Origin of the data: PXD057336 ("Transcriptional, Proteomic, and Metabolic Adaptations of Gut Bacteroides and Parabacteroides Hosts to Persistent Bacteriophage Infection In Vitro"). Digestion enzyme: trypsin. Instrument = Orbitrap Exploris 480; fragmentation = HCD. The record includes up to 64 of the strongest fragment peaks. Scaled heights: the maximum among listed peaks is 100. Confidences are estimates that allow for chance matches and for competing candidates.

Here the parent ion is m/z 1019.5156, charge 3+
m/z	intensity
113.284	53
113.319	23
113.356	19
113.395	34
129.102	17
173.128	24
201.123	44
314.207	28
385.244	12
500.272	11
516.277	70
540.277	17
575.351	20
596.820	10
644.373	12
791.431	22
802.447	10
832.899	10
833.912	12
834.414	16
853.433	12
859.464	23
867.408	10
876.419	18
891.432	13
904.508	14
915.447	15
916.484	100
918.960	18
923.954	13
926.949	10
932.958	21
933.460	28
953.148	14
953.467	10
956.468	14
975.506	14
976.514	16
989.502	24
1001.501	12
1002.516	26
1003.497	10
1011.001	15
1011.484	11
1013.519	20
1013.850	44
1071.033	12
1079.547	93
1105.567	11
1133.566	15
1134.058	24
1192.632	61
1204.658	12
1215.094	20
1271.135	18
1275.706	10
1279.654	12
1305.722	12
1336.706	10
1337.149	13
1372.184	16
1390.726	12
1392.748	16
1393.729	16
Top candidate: unknown
Precursor neutral mass: 3055.525 Da